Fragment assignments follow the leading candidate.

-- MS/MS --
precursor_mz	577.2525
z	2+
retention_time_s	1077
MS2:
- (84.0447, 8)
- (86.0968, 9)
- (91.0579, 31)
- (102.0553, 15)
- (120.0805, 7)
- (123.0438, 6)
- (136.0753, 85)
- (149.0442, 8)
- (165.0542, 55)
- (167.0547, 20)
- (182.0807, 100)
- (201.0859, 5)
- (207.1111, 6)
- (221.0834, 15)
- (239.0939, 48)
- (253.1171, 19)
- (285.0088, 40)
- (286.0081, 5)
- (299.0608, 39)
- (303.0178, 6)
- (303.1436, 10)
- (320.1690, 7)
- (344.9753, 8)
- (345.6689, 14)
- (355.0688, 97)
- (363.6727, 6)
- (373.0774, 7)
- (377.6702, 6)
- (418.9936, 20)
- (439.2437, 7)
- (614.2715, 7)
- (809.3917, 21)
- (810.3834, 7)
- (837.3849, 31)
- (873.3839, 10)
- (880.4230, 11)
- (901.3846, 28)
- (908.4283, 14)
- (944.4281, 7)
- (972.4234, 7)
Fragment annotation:
| m/z | ion |
|---|---|
| 84.04 | Imm-E-H2O |
| 102.06 | Imm-E |
| 120.08 | Imm-F |
| 136.08 | Imm-Y |
| 182.08 | y1 |
| 253.12 | y2 |
| 303.14 | b2-NH3 |
| 320.17 | b2 |
| 377.67 | b6-H2O²⁺ |
| 439.24 | a3 |
| 614.27 | b4 |
| 837.38 | b7-CH4SO |
| 873.38 | a7 |
| 901.38 | b7 |
| 908.43 | b8-CH4SO |
| 944.43 | a8 |
| 972.42 | b8 |
Peptide candidates:
- YRFM[+15.9949]GTEAY [99%]
PTMs: oxidation on M4 | Molecular formula: C52H72N12O16S | Theoretical neutral mass: 1152.4910 Da | Explained intensity: 43% | From protein: Amino acid transporter heavy chain SLC3A1 (SLC3A1, Q07837) | Taxon: Homo sapiens | Neutral mass: 1152.490 Da

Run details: The specimen is from Homo sapiens. Sample conditions: material: kidney tumour tissue; clinical group: renal cell carcinoma; extract: HLA class I immunopeptides (W6/32 immunoprecipitation); fraction: 3. The workflow contained no protease digestion step. The measurements were made on Q Exactive HF.